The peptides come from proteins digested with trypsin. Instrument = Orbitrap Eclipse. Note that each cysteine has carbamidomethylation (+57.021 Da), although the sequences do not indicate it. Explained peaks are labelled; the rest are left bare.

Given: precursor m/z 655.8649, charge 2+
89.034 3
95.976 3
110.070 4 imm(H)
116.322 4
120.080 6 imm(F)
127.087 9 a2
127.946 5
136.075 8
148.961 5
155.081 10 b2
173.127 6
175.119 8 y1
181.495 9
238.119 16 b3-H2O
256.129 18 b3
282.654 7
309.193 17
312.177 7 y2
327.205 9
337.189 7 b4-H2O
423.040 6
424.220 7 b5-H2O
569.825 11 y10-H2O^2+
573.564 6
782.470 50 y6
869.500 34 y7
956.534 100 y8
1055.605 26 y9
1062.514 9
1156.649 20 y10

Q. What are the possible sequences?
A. {"GPTVSSPIFLHR": "99%"}

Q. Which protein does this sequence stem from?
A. Peptidase, M28 family protein (TGME49_225850, S8F0T7), residues 1346 to 1357.